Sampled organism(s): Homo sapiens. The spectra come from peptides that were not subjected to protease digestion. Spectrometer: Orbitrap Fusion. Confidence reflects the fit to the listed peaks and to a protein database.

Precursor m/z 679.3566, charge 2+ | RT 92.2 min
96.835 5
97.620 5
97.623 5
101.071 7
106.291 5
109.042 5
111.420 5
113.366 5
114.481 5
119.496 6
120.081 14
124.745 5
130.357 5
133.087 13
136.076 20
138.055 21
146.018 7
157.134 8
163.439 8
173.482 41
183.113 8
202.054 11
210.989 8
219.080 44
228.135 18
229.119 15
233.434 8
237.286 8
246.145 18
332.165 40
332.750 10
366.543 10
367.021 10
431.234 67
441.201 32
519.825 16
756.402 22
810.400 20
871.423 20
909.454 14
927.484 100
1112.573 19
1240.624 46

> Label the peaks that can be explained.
{"y2": 246.145, "y8": 927.484, "b2": 219.080, "b3": 332.165, "b4": 431.234, "b7": 756.402, "b8": 871.423, "b10": 1112.573, "b11": 1240.624, "y2-H2O": 228.135, "y2-NH3": 229.119, "internal PDLD": 441.201, "imm. Q": 101.071}

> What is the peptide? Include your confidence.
{"AM[+15.9949]IVPDLDLQQV": "secure"}

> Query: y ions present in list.
y2 and y8.

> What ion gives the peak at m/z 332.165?
Peak m/z 332.165 -> b3: the first 3 residues (AMI), charge 1+.

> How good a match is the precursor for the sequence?
Using the theoretical m/z of 679.3552, one obtains an error of +2.0 ppm.

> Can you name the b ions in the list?
b2, b3, b4, b7, b8, b10 and b11.